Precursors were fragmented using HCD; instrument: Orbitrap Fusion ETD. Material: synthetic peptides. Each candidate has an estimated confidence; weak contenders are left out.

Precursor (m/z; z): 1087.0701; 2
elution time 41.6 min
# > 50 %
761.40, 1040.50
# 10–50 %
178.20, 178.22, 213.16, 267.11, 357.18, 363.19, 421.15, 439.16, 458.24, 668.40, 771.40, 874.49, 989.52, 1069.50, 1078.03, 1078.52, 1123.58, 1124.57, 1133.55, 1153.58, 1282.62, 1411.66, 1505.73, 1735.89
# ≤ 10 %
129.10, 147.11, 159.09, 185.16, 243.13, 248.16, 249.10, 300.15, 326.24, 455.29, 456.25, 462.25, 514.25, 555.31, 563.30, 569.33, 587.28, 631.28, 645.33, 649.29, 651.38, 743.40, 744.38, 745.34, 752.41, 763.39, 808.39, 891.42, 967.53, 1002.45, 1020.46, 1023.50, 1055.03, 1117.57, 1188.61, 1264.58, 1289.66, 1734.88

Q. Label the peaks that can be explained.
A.
y1+	147.11
y2+	248.16
y3+	363.19
y4+	462.25
y5+	563.30
y7+	761.40
y8+	874.49
y9+	989.52
y10+	1117.57
y11+	1188.61
y12+	1289.66
y12++	645.33
y14+	1505.73
b2+	213.16
b3+	326.24
b4+	455.29
b5+	569.33
b6+	668.40
y1-H2O+	129.10
y7-H2O+	743.40
y7-NH3+	744.38
b7-NH3+	752.41
b12-NH3+	1282.62
a2+	185.16
int(LE)	243.13
int(PTT)	300.15
int(LEN)	357.18
int(VLEN)	456.25
int(PTTVD)	514.25

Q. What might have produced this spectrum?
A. LVLENVTDTAQDIPTTVDTK
Confidence: 99%

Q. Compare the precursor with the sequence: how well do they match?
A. Against the calculated m/z of 1087.0654, the error is +4.4 ppm.

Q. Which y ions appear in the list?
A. y1, y2, y3, y4, y5, y7, y8, y9, y10, y11, y12 and y14.